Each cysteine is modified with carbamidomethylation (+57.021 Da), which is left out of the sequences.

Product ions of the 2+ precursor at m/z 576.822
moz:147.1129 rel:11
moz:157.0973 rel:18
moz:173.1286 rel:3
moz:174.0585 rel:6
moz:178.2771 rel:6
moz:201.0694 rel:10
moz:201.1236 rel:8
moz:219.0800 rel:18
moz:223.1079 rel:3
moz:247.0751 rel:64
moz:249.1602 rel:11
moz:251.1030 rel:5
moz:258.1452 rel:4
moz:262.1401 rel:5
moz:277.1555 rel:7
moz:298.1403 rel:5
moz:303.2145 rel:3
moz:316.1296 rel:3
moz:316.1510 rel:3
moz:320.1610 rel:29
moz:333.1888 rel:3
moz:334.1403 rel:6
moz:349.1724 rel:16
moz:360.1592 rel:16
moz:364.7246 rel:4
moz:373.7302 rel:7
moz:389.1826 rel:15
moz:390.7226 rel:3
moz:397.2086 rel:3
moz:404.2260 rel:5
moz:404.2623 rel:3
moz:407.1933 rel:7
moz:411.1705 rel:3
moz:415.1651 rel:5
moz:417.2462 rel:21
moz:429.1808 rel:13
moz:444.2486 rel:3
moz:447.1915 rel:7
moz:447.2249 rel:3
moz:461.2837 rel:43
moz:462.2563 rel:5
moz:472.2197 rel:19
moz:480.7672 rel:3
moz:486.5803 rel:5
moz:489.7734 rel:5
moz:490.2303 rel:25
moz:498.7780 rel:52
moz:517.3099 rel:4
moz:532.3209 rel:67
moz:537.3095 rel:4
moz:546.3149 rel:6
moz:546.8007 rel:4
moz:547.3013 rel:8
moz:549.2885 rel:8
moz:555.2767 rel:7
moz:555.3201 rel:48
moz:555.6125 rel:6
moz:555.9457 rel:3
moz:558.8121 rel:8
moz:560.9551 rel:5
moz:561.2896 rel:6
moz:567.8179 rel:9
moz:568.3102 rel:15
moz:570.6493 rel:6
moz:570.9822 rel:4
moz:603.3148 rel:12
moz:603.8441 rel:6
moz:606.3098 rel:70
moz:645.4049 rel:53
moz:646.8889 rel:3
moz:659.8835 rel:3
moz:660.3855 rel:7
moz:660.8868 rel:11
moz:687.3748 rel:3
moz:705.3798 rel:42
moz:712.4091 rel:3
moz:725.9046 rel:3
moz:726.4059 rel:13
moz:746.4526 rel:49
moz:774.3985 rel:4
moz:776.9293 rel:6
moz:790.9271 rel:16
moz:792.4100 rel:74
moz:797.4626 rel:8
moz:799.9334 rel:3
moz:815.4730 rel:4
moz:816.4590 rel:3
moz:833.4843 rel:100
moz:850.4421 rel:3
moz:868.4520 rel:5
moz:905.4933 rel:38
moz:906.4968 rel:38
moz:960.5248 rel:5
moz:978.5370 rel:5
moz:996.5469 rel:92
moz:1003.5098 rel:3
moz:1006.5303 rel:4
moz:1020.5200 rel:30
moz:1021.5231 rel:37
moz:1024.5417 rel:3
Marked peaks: y1 at 147.11, y2 at 303.21, y3 at 404.26, y4 at 461.28, y5 at 532.32, y6 at 645.40, y7 at 746.45, y7(2+) at 373.73, y8 at 833.48, y8(2+) at 417.25, y9 at 996.55, y9(2+) at 498.78, b1 at 157.10, b2 at 320.16, b3 at 407.19, b9 at 1006.53, y7-18(2+) at 364.72, y8-18 at 815.47, y8-17 at 816.46, y9-18 at 978.54, y9-18(2+) at 489.77, b3-18 at 389.18, b4-18 at 490.23, b5-18 at 603.31, precursor-18(2+) at 567.82, precursor-17(2+) at 568.31, internal-YS-28 at 223.11, internal-YS at 251.10
ID: (+43.01)-IYSTLAGTRK
How sure: medium
Alternative assignments: none in contention

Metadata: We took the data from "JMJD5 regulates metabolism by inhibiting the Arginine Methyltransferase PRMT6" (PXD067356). Species listed for the study: Homo sapiens and Mus musculus. Digestion protease: trypsin. Tandem mass spectra were obtained on Orbitrap Fusion Lumos by means of HCD fragmentation.